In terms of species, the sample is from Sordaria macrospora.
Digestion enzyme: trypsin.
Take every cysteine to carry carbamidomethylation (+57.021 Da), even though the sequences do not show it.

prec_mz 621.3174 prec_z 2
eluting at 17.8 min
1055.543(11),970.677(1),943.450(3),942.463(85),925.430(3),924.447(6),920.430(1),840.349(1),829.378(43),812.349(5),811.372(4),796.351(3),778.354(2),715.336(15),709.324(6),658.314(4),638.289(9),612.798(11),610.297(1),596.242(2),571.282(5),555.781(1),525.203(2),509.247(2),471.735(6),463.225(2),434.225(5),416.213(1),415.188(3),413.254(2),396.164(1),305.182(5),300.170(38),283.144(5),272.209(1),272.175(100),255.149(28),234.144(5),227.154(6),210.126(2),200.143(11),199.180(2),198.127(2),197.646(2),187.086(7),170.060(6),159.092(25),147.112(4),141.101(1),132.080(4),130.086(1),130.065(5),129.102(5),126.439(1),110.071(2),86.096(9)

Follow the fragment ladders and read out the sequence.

Neutral precursor mass: 1240.620 Da, from m/z 621.3174 at charge 2+.

y ladder, read from the C-terminal end, beginning with water plus a proton (19.018):
y1 147.112: +128.094 = K
y2 234.144: +87.032 = S
y3 305.182: +71.038 = A
y4 434.225: +129.043 = E
y5 571.282: +137.057 = H
y6 658.314: +87.032 = S
y7 715.336: +57.022 = G
y8 829.378: +114.042 = N
y9 942.463: +113.085 = L/I
y10 1055.543: +113.080 = L/I
The whole peptide (MH+) lies 186.08 above the last y ion, matching W

b series, reading in from the N-terminus, initial value a proton (1.007):
b2 300.170: +299.163 = tentatively L/I + W, order unknown
b3 413.254: +113.084 = L/I

The peptide comes out as WIINGSHEASK, calculated mass 1240.620 Da. Caveat: nothing in these steps tells L from I.

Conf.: secure, 99%
Peaks accounted for: 147.112 y1, 234.144 y2, 305.182 y3, 434.225 y4, 571.282 y5, 658.314 y6, 715.336 y7, 829.378 y8, 415.188 y8++, 942.463 y9, 471.735 y9++, 1055.543 y10, 300.170 b2, 413.254 b3, 129.102 y1-H2O, 130.086 y1-NH3, 416.213 y4-H2O, 811.372 y8-H2O, 812.349 y8-NH3, 924.447 y9-H2O, 925.430 y9-NH3, 463.225 y9-NH3++, 920.430 b8-NH3, 272.175 a2, 612.798 precursor-NH3++, 396.164 internal-NGSH, 86.096 L/I immonium, 110.071 H immonium, 159.092 W immonium